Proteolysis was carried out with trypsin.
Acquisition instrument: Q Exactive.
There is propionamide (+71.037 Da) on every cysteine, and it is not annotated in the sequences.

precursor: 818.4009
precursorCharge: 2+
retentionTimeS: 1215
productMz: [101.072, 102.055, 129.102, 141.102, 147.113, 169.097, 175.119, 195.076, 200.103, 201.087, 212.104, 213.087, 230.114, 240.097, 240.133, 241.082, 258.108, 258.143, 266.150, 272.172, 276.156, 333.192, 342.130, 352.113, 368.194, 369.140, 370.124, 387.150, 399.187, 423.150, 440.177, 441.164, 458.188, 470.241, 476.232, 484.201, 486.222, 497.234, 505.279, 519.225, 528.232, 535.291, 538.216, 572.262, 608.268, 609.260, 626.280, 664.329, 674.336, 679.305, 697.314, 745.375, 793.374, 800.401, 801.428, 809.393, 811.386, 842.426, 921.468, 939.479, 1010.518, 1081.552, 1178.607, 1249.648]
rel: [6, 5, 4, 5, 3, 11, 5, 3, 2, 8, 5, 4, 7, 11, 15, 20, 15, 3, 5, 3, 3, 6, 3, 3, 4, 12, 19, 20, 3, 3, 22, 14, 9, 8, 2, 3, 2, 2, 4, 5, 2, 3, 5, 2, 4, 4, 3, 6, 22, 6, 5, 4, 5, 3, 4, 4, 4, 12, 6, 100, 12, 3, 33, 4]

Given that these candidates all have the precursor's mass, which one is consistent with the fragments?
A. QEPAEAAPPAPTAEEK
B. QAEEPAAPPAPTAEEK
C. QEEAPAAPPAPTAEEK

C, that is, QEEAPAAPPAPTAEEK. Totals of matched b and y ions: 13 for A, 15 for B and 17 for C.

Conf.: 99%
Peak assignments: 939.479 -> y9+, 1178.607 -> y12+, 674.336 -> y6+, 440.177 -> b4-H2O+, 387.150 -> b3+, 241.082 -> b2-NH3+, 370.124 -> b3-NH3+, 258.108 -> b2+, 240.133 -> APA internal, 441.164 -> b4-NH3+, 369.140 -> b3-H2O+, 842.426 -> y8+, 1010.518 -> y10+, 169.097 -> AP internal, 240.097 -> b2-H2O+, 458.188 -> b4+, 470.241 -> y9++, 201.087 -> EA internal, 230.114 -> a2+, 679.305 -> b7-H2O+, 101.072 -> a1+, 921.468 -> y9-H2O+, 697.314 -> b7+, 102.055 -> imm E, 266.150 -> APP internal, 538.216 -> b5-NH3+, 141.102 -> AP-CO internal, 609.260 -> b6-NH3+, 608.268 -> b6-H2O+, 745.375 -> y7+, 1249.648 -> y13+, 505.279 -> PAAPPA internal, 809.393 -> prec-H2O++, 129.102 -> y1-H2O+, 258.143 -> y2-H2O+, 626.280 -> b6+, 147.113 -> y1+, 1081.552 -> y11+, 276.156 -> y2+, 399.187 -> PTAE internal, 535.291 -> PPAPTA internal, 476.232 -> y4+, 528.232 -> PTAEE internal